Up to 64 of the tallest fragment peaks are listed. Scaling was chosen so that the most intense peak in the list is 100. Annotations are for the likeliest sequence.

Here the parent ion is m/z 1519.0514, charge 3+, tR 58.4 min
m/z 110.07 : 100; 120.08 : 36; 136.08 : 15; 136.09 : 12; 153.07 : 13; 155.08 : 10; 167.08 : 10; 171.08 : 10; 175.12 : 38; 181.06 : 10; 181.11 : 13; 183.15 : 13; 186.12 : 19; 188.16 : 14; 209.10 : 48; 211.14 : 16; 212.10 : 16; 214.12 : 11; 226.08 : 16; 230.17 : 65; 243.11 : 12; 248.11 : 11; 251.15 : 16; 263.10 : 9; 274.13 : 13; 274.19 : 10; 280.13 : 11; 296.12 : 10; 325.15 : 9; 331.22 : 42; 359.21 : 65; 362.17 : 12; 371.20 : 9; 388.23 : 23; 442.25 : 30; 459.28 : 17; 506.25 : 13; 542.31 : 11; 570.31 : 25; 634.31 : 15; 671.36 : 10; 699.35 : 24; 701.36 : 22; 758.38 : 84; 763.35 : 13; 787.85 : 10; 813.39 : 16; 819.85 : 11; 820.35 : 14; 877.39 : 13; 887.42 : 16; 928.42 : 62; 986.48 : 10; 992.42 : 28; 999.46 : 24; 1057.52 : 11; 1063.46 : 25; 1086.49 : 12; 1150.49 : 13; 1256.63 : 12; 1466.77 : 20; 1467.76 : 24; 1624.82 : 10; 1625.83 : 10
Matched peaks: 110.07 (H immonium); 120.08 (F immonium); 136.08 (Y immonium); 155.08 (int(GP)); 175.12 (y_1+); 181.11 (int(HA-CO)); 183.15 (int(PL-CO)); 186.12 (int(NV-CO)); 209.10 (int(HA)); 211.14 (int(PL)); 214.12 (int(NV)); 230.17 (tag ion); 243.11 (int(QN)); 251.15 (int(LH)); 263.10 (int(FD)); 274.19 (y_2+); 331.22 (a_1+); 359.21 (b_1+); 362.17 (int(VFD)); 371.20 (y_3-NH3+); 388.23 (y_3+); 442.25 (b_2-CH4SO+); 506.25 (b_2+); 570.31 (b_3-CH4SO+); 634.31 (b_3+); 699.35 (b_4-CH4SO+); 701.36 (y_6+); 758.38 (y_7+); 763.35 (b_4+); 813.39 (b_5-CH4SO+); 877.39 (b_5+); 887.42 (y_8+); 928.42 (b_6-CH4SO+); 986.48 (y_9+); 992.42 (b_6+); 999.46 (b_7-CH4SO+); 1057.52 (y_10+); 1063.46 (b_7+); 1086.49 (b_8-CH4SO+); 1150.49 (b_8+); 1256.63 (y_12+); 1466.77 (y_14+); 1467.76 (y_14+ isotope); 1624.82 (y_16+); 1625.83 (y_16+ isotope)
Sequences that fit:
#1 (+229.16)-EM(+15.99)QENDASM(+15.99)QNVVFDYLHATAFQGTPLAQAVEGPSENVR	99%
Theoretical neutral mass: 4554.1270 Da
Error: +1.2 ppm
Matched intensity: 83%
Bond coverage: 19 of 38
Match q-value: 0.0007
Organism: Mus musculus
Precursor neutral mass: 4554.132 Da
Order taken from the database: M9-Q23, G24-T25, P26-L27, A28-Q29, P34-E36

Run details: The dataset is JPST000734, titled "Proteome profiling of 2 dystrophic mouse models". The sample under study is from Mus musculus. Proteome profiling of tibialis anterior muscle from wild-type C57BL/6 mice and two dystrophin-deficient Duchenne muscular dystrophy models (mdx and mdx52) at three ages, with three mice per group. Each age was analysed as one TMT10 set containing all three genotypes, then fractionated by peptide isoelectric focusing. Cleaved with trypsin. Spectra were acquired by HCD fragmentation; the instrument was Q Exactive.